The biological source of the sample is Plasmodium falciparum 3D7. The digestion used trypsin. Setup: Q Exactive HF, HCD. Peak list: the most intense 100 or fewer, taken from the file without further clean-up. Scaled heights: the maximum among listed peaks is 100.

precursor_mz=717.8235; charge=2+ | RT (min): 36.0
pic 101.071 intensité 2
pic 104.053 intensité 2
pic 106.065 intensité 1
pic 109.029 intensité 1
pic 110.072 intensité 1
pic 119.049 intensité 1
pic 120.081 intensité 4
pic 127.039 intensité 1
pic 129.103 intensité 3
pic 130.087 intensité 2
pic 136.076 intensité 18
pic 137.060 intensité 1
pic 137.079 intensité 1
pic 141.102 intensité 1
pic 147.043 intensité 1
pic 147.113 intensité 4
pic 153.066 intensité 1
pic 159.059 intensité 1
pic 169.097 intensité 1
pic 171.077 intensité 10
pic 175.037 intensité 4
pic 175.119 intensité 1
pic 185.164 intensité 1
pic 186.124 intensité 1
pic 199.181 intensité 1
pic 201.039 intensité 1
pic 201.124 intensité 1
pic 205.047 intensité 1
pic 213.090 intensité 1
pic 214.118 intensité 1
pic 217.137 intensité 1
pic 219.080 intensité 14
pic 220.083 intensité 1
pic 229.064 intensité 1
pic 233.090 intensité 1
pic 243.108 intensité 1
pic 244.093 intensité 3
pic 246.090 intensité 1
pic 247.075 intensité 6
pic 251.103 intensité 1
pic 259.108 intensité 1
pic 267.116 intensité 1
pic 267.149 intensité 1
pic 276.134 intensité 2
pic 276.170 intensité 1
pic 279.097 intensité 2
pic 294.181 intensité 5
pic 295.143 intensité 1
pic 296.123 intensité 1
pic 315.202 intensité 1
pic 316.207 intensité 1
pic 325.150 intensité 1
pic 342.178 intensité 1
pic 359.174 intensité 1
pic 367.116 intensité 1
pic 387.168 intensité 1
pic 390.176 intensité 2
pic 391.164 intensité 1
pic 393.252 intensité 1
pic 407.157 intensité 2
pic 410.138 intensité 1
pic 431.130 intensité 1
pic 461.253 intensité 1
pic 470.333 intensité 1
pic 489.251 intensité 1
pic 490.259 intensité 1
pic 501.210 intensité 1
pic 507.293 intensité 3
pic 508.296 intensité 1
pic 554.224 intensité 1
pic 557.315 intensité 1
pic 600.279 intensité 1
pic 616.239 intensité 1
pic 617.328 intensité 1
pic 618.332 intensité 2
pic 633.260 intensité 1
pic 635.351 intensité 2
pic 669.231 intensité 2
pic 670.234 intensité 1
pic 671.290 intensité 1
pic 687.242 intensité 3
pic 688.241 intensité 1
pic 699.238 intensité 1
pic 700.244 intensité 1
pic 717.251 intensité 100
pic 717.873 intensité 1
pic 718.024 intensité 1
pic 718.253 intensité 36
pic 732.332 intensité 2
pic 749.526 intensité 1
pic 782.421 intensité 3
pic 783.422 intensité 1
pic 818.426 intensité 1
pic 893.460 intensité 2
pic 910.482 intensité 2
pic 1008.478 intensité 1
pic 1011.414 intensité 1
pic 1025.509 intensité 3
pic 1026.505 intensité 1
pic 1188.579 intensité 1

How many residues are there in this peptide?
11 residues long.

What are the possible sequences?
DMYDQFQNVFK (99%)

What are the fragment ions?
imm Q = 101.07; imm M = 104.05; imm F = 120.08; y1-H2O = 129.10; y1-NH3 = 130.09; imm Y = 136.08; imm Y isotope = 137.08; y1 = 147.11; internal-NV-CO = 186.12; internal-NV = 214.12; a2 = 219.08; a2 isotope = 220.08; b2-H2O = 229.06; internal-QN = 243.11; internal-DQ = 244.09; b2 = 247.08; internal-YD-CO = 251.10; internal-QF = 276.13; y2-H2O = 276.17; internal-YD = 279.10; y2 = 294.18; internal-QNV = 342.18; internal-FQN = 390.18; internal-DQF = 391.16; y3 = 393.25; internal-YDQ = 407.16; b3 = 410.14; y4 = 507.29; y4 isotope = 508.30; internal-YDQF = 554.22; y5-NH3 = 618.33; y5 = 635.35; y6 = 782.42; y6 isotope = 783.42; y7-NH3 = 893.46; y7 = 910.48; y8-NH3 = 1008.48; y8 = 1025.51; y8 isotope = 1026.51; y9 = 1188.58

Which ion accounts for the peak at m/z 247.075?
The ion b2 accounts for m/z 247.075: the first 2 residues (DM), charge 1+.

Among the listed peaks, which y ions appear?
y1, y2, y3, y4, y5, y6, y7, y8 and y9.

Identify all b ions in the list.
b2 and b3.